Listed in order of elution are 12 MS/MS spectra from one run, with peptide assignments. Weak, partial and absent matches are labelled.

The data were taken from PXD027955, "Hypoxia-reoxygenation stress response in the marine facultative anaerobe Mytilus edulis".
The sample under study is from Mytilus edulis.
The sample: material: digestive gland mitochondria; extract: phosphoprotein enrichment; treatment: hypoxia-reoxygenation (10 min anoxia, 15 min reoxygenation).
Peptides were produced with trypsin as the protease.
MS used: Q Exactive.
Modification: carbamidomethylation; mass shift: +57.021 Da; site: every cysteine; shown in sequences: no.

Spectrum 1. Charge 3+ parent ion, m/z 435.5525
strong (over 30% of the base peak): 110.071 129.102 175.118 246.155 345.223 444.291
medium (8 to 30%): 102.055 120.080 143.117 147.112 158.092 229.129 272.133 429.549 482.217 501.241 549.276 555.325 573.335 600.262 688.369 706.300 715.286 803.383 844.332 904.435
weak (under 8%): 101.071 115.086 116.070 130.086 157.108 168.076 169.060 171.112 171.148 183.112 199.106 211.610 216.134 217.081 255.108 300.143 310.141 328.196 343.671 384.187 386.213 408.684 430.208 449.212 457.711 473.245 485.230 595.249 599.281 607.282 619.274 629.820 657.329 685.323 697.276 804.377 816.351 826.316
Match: QGSKTDDEVVAR
Match confidence: secure, 99%
Calculated mass: 1303.6368 Da
Error: -0.9 ppm
Intensity explained: 62%
Peak annotations: 345.223 y3; 444.291 y4; 175.118 y1; 246.155 y2; 715.286 b7-NH3; 102.055 E immonium; 600.262 b6-NH3; 143.117 internal VA-CO; 229.129 y2-NH3; 573.335 y5; 158.092 a2; 803.383 y7; 555.325 y5-H2O; 429.549 p-H2O+++; 844.332 b8-NH3; 904.435 y8; 101.071 a1; 171.112 internal VA; 216.134 internal SK; 485.230 b5-NH3; 328.196 y3-NH3; 384.187 b4-NH3; 168.076 b2-H2O; 255.108 b3-H2O; 300.143 b6-H2O++; 599.281 b6-H2O; 169.060 b2-NH3; 217.081 internal TD; 157.108 y1-H2O

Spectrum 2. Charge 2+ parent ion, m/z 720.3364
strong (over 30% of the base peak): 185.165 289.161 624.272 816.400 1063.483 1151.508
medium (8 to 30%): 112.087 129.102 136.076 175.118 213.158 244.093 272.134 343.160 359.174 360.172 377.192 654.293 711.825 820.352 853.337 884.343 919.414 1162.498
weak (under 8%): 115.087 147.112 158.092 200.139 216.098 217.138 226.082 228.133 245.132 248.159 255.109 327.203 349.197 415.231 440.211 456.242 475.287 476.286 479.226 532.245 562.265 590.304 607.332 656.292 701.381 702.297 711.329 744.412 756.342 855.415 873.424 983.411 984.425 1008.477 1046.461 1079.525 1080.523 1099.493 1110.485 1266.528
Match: YGRPLNDGYDNR
Match confidence: secure, 99%
Calculated mass: 1438.6589 Da
Error: -0.5 ppm
Intensity explained: 63%
Peak annotations: 289.161 y2; 1151.508 b10; 624.272 y5; 1063.483 y9; 816.400 b7; 377.192 b3; 136.076 Y immonium; 175.118 y1; 360.172 b3-NH3; 272.134 y2-NH3; 711.825 p-NH3++; 853.337 y7; 112.087 R-NH3 immonium; 343.160 internal LND; 349.197 a3; 228.133 internal LN; 200.139 internal LN-CO; 456.242 b4-H2O; 532.245 y9++; 711.329 p-H2O++; 855.415 b8-H2O; 1046.461 y9-NH3; 873.424 b8; 158.092 y1-NH3; 701.381 b6; 440.211 internal PLND

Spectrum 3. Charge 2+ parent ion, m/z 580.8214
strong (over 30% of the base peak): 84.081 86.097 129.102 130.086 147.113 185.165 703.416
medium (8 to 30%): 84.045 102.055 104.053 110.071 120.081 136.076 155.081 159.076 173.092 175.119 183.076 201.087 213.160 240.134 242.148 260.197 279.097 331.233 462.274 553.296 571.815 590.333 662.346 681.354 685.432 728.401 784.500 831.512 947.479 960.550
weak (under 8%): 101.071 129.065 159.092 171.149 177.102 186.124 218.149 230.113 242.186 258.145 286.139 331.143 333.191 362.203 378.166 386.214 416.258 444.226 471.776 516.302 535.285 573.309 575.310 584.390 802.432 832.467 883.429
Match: EAEKLQMALK
Match confidence: secure, 99%
Calculated mass: 1159.6271 Da
Error: +1.0 ppm
Intensity explained: 68%
Peak annotations: 129.102 y1-H2O; 86.097 L/I immonium; 84.081 K-NH3 immonium; 147.113 y1; 130.086 y1-NH3; 703.416 y6; 173.092 a2; 102.055 a1; 571.815 p-H2O++; 84.045 E-H2O immonium; 260.197 y2; 240.134 internal EK-H2O; 831.512 y7; 590.333 y5; 462.274 y4; 183.076 b2-H2O; 201.087 b2; 960.550 y8; 331.233 y3; 553.296 b5-H2O; 681.354 b6-H2O; 104.053 M immonium; 242.148 internal LQ; 101.071 Q immonium; 471.776 y8-H2O++; 516.302 y9++; 573.309 y5-NH3; 444.226 internal LQMA; 883.429 b8-H2O; 258.145 internal EK; 242.186 y2-H2O; 331.143 internal QMA; 416.258 y7++

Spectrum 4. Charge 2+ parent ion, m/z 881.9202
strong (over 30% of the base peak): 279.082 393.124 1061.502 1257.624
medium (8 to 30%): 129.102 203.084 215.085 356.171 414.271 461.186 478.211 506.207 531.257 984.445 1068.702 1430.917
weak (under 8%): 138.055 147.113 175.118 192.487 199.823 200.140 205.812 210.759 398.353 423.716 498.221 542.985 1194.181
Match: M[Oxidation]MNIPVPNSQEACKK
Match confidence: uncertain, 50%
Next best: MM[Oxidation]NIPVPNSQEACKK [uncertain, 40%]
Peak annotations under the best match: 1257.624 y11; 1061.502 y9; 393.124 b3; 279.082 b2; 506.207 b4; 129.102 y1-H2O; 531.257 y9++; 478.211 a4; 215.085 b2-CH4SO; 147.113 y1

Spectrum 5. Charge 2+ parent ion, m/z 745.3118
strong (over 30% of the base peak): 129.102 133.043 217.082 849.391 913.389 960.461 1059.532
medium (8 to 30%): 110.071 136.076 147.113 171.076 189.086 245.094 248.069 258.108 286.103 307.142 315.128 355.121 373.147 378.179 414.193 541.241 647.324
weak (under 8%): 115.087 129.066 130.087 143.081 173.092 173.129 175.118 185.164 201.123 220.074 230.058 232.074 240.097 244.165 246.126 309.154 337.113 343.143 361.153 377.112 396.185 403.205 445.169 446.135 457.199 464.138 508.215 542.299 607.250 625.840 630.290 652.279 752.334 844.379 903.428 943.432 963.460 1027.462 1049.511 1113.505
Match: TDCSLPM[Oxidation]QYACK
Match confidence: secure, 99%
Calculated mass: 1488.6047 Da
Error: +2.9 ppm
Intensity explained: 50%
Peak annotations: 849.391 y7-CH4SO; 913.389 y7; 133.043 C(cam) immonium; 217.082 b2; 129.102 y1-H2O; 307.142 y2; 147.113 y1; 189.086 a2; 378.179 y3; 541.241 y4; 136.076 Y immonium; 607.250 internal PM[Oxidation]QYA; 457.199 y7++; 1049.511 y9-CH4SO; 377.112 b3; 1113.505 y9; 361.153 y3-NH3; 130.087 y1-NH3; 446.135 b4-H2O; 652.279 y5-NH3; 752.334 y6-CH4SO

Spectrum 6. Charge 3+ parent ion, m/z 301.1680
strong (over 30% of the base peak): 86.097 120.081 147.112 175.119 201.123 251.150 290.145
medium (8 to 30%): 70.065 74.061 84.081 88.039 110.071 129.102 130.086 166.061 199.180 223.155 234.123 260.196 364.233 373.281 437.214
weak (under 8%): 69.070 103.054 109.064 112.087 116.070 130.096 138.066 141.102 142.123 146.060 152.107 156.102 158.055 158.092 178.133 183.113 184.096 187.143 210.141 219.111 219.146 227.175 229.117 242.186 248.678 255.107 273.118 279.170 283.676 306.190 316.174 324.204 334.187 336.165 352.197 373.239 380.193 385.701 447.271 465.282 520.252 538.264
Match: IHLTFDR
Match confidence: secure, 99%
Calculated mass: 900.4818 Da
Error: +0.5 ppm
Intensity explained: 56%
Peak annotations: 86.097 L/I immonium; 120.081 F immonium; 251.150 b2; 290.145 y2; 175.119 y1; 110.071 H immonium; 437.214 y3; 364.233 b3; 223.155 a2; 74.061 T immonium; 88.039 D immonium; 273.118 y2-NH3; 158.092 y1-NH3; 112.087 R-NH3 immonium; 447.271 b4-H2O; 538.264 y4; 334.187 internal HLT-H2O; 352.197 internal HLT; 465.282 b4; 219.111 y3++; 520.252 y4-H2O; 385.701 y6-H2O++

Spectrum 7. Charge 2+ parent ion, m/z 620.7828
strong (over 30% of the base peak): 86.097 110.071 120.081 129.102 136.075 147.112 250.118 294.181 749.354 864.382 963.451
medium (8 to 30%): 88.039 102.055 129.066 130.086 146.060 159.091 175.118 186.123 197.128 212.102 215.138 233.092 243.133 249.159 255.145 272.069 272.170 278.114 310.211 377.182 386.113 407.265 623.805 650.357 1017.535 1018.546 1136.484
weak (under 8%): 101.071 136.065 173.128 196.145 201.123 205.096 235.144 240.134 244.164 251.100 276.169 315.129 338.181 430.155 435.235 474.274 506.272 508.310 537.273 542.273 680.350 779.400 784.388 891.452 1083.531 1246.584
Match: NYVDENAYPR
Match confidence: secure, 99%
Calculated mass: 1239.5520 Da
Error: -0.8 ppm
Intensity explained: 41%
Peak annotations: 136.075 Y immonium; 250.118 a2; 864.382 y7; 963.451 y8; 749.354 y6; 175.118 y1; 272.170 y2; 278.114 b2; 102.055 E immonium; 255.145 y2-NH3; 377.182 b3; 88.039 D immonium; 506.272 y4; 430.155 internal DENA; 315.129 internal ENA; 435.235 y3

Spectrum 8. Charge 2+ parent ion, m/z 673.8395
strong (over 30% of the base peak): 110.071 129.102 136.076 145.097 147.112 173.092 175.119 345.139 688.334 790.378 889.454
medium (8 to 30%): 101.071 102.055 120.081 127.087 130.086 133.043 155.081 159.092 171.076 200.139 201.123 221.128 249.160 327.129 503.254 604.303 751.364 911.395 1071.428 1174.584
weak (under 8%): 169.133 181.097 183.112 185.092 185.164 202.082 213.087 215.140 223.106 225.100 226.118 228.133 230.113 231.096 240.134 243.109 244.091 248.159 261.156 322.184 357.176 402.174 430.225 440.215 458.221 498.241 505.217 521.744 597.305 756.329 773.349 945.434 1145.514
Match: TAGDIVWTNQNK
Match confidence: secure, 99%
Calculated mass: 1345.6626 Da
Error: +1.3 ppm
Intensity explained: 48%
Peak annotations: 129.102 y1-H2O; 145.097 a2; 790.378 y6; 173.092 b2; 889.454 y7; 345.139 b4; 147.112 y1; 604.303 y5; 130.086 y1-NH3; 101.071 Q immonium; 159.092 W immonium; 1174.584 y10; 327.129 b4-H2O; 155.081 b2-H2O; 503.254 y4; 230.113 b3; 261.156 y2; 773.349 y6-NH3; 402.174 internal WTN; 244.091 internal AGD; 458.221 b5; 357.176 internal AGDI; 430.225 a5; 440.215 b5-H2O

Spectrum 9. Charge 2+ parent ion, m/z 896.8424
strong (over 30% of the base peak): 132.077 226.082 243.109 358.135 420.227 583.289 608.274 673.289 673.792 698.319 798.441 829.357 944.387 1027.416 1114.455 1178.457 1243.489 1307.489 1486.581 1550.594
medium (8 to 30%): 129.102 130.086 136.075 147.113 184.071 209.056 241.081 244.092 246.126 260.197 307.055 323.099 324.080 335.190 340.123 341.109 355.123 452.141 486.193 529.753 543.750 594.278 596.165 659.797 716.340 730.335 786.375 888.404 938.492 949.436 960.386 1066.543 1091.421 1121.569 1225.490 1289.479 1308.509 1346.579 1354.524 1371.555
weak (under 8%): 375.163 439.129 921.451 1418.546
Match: NQDQESM[Oxidation]DMDYCIK
Match confidence: secure, 98%
Calculated mass: 1791.6750 Da
Error: -2.6 ppm
Intensity explained: 58%
Peak annotations: 583.289 y4; 420.227 y3; 1114.455 y9-CH4SO; 1178.457 y9; 243.109 b2; 226.082 b2-NH3; 698.319 y5; 944.387 y7; 1486.581 y12-CH4SO; 829.357 y6; 358.135 b3; 1307.489 y10; 1243.489 y10-CH4SO; 1550.594 y12; 1027.416 y8-CH4SO; 147.113 y1; 244.092 internal QD; 260.197 y2; 341.109 b3-NH3; 130.086 y1-NH3; 486.193 b4; 1091.421 y8; 129.102 y1-H2O; 136.075 Y immonium; 340.123 b3-H2O; 1289.479 y10-H2O; 1371.555 y11-CH4SO; 439.129 internal DYC

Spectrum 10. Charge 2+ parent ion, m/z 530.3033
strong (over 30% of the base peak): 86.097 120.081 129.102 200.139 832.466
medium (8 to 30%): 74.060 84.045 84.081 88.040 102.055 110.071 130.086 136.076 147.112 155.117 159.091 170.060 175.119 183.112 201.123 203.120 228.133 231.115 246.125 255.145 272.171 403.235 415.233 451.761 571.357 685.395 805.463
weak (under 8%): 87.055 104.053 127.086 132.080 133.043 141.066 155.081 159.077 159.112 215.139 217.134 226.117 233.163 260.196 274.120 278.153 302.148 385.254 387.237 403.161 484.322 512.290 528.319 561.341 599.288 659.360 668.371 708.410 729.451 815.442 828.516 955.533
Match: NLFNSVLPR
Match confidence: secure, 99%
Calculated mass: 1058.5873 Da
Error: +4.5 ppm
Intensity explained: 43%
Peak annotations: 86.097 L/I immonium; 120.081 F immonium; 200.139 a2; 832.466 y7; 685.395 y6; 175.119 y1; 228.133 b2; 571.357 y5; 272.171 y2; 255.145 y2-NH3; 87.055 a1; 385.254 y3; 815.442 y7-NH3; 668.371 y6-NH3; 484.322 y4

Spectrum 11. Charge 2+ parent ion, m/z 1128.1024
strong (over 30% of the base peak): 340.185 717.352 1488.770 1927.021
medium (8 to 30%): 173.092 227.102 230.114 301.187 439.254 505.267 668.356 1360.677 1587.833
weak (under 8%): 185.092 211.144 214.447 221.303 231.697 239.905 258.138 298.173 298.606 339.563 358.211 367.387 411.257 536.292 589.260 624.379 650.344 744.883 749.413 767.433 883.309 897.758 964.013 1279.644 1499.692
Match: TAGVPELVPLFVTVDPDRDSK
Match confidence: probable, 90%
Calculated mass: 2254.1845 Da
Error: +2.5 ppm
Intensity explained: 82%
Peak annotations: 1488.770 y13; 717.352 y6; 1927.021 y17; 340.185 internal PEL; 230.114 b3; 227.102 internal PE; 439.254 internal VPEL; 1587.833 y14; 668.356 b7; 173.092 b2; 505.267 y4; 767.433 b8; 964.013 y17++; 744.883 y13++; 650.344 b7-H2O; 749.413 b8-H2O; 358.211 internal PLF; 211.144 internal PL

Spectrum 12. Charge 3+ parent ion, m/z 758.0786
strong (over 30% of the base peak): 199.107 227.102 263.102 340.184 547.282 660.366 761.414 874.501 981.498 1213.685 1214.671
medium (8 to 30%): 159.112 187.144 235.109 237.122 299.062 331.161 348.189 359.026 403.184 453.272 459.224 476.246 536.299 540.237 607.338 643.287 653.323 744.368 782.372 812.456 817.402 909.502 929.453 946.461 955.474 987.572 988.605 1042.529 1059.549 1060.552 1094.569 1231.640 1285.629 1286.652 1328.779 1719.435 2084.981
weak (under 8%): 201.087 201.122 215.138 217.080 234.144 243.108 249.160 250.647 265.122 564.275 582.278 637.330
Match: SVGNAGLAEFLPELLTIAQNSK
Match confidence: probable, 90%
Calculated mass: 2271.2111 Da
Error: +1.3 ppm
Intensity explained: 65%
Peak annotations: 761.414 y7; 547.282 y5; 227.102 internal PE; 660.366 y6; 874.501 y8; 1213.685 y11; 340.184 internal LPE; 199.107 internal PE-CO; 946.461 b10; 476.246 y4; 348.189 y3; 607.338 y11++; 187.144 internal LT-CO; 1060.552 b11 iso1; 782.372 b9-NH3; 1285.629 b13; 653.323 b8-NH3; 459.224 y4-NH3; 987.572 y9; 1042.529 b11-NH3; 331.161 y3-NH3; 1059.549 b11; 929.453 b10-NH3; 159.112 a2; 453.272 internal LPEL; 582.278 b7-NH3; 243.108 internal QN; 234.144 y2; 215.138 internal LT; 201.087 internal AE